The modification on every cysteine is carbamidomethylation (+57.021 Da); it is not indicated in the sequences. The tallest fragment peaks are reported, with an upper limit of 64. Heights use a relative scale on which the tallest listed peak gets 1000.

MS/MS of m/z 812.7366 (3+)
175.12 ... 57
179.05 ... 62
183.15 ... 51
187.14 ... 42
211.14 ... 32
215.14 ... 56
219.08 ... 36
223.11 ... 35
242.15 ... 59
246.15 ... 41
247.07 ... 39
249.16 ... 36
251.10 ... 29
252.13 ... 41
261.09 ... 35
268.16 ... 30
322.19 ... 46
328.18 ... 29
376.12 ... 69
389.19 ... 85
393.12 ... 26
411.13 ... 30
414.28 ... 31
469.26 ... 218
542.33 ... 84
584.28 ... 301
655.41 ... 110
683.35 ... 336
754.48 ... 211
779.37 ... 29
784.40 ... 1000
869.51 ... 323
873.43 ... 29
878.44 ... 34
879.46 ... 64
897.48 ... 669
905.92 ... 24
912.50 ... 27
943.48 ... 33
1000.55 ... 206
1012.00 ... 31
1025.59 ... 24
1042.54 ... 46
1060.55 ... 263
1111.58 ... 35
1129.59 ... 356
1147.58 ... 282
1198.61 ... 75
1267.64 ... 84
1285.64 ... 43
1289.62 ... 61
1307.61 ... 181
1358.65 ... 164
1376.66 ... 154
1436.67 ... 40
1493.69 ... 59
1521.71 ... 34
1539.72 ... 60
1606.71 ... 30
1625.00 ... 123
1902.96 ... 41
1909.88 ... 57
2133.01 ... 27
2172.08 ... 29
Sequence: KATLQLVDMECSYLTVDFFR
Assignment confidence: almost certain
Mods: only the fixed ones; Molecular formula: C109H170N26O33S2; Calculated mass: 2435.1865 Da; Measured neutral mass: 2435.188 Da
Identified fragments: 784.40 -> y6; 897.48 -> y7; 1129.59 -> b10; 683.35 -> y5; 869.51 -> b8; 584.28 -> y4; 1147.58 -> y9; 1060.55 -> y8; 469.26 -> y3; 754.48 -> b7; 1000.55 -> b9; 1307.61 -> y10; 1358.65 -> b12-H2O; 1376.66 -> b12; 655.41 -> b6; 542.33 -> b5; 376.12 -> int DME; 1289.62 -> b11; 1539.72 -> b13; 242.15 -> int LQ; 175.12 -> y1; 215.14 -> int TL; 322.19 -> y2; 1042.54 -> y8-H2O; 187.14 -> int TL-CO; 247.07 -> int DM; 219.08 -> int DM-CO; 223.11 -> int SY-CO; 261.09 -> int ME; 1111.58 -> b10-H2O; 1521.71 -> b13-H2O; 411.13 -> int CSY; 251.10 -> int SY; 393.12 -> int CSY-H2O

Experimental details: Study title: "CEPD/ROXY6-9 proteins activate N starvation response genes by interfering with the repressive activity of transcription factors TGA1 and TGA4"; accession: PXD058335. The sample originates from Arabidopsis thaliana. Proteolysis was carried out with trypsin. Which instrument? Q Exactive HF. Fragment peaks have been charge-reduced to 1+ wherever their charge could be determined.